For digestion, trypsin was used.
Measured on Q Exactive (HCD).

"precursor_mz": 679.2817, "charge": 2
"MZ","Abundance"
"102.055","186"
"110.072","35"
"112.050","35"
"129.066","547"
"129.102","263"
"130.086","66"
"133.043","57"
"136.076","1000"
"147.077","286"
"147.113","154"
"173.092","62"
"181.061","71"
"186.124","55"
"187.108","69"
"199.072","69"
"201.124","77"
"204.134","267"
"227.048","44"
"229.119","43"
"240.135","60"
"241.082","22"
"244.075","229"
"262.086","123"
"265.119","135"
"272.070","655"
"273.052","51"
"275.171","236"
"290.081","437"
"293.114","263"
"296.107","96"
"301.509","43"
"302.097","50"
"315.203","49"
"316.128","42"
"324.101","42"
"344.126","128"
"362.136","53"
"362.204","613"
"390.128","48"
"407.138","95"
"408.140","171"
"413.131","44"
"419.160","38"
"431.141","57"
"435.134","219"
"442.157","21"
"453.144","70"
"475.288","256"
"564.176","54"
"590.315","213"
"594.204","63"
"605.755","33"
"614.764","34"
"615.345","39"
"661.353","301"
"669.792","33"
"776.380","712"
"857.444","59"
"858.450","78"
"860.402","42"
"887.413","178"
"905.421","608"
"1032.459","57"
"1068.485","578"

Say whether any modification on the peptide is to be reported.
Yes, report carbamidomethylation on C2.

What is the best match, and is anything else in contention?
1. EC[Carbamidomethyl]YEDADISAGK 0.99

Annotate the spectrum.
a1 102.06
internal AG 129.07
y1-H2O 129.10
y1-NH3 130.09
C(cam) immonium 133.04
Y immonium 136.08
y1 147.11
y2-H2O 186.12
y2-NH3 187.11
internal IS 201.12
y2 204.13
internal DI 229.12
a2 262.09
internal YE-CO 265.12
b2-H2O 272.07
y3 275.17
b2 290.08
internal YE 293.11
internal C[Carbamidomethyl]Y-CO 296.11
internal DAD 302.10
internal C[Carbamidomethyl]Y 324.10
y4 362.20
internal YED-H2O 390.13
internal YED 408.14
internal EDAD 431.14
b3-H2O 435.13
b3 453.14
y5 475.29
b4-H2O 564.18
y6 590.32
y11-H2O++ 605.76
y11++ 614.76
y7 661.35
y8 776.38
y9-H2O 887.41
y9 905.42
y10 1068.49

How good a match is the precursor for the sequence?
The m/z calculates to 679.2825, so the error is -1.1 ppm.

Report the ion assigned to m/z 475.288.
At m/z 475.288 the ion is y5, which denotes the last 5 residues (ISAGK), charge 1+.

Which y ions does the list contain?
y1, y2, y3, y4, y5, y6, y7, y8, y9, y10 and y11.

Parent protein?
Ubiquitin carboxyl-terminal hydrolase CYLD (CYLD, A0A8V0ZJC8, Gallus gallus), residues 799 to 810.